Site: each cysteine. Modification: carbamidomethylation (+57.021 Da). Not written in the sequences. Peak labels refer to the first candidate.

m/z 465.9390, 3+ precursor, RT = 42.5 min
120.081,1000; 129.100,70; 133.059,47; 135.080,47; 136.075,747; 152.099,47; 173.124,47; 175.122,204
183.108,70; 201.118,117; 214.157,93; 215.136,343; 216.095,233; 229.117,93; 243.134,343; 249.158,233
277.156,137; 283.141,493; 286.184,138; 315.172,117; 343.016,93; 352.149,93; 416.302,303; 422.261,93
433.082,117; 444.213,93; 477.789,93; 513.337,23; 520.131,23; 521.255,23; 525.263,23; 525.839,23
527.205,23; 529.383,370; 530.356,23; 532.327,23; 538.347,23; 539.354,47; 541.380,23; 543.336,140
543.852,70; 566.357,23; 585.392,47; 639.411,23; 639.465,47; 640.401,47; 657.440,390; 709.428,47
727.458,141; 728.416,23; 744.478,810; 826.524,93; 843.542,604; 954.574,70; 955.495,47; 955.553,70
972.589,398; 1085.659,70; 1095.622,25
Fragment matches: imm. F at 120.081; imm. Y at 136.075; y1 at 175.122; int. EV at 229.117; int. LE at 243.134; int. YL-CO at 249.158; int. YL at 277.156; a2 at 283.141; y2-NH3 at 286.184; y3 at 416.302; int. EVSQ at 444.213; y8-H2O++ at 477.789; y4 at 529.383; y9++ at 543.336; y5 at 657.440; y6-NH3 at 727.458; y6 at 744.478; y7-NH3 at 826.524; y7 at 843.542; y8-H2O at 954.574; y8-NH3 at 955.553; y8 at 972.589; y9 at 1085.659
Peptide call: FYLEVSQILKR (99%)
Modifications: none | Elemental formula: C66H106N16O17 | Theoretical neutral mass: 1394.7922 Da | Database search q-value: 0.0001 | Organism: Oryctolagus cuniculus

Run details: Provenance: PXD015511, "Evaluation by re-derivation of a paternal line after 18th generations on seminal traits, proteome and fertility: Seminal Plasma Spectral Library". organism=Oryctolagus cuniculus. Experimental condition: strain: paternal line R; material: seminal plasma; extract: 1D SDS-PAGE gel slices, in-gel trypsin digest. Peptides were generated by digestion with trypsin. Instrument of acquisition: TripleTOF 5600.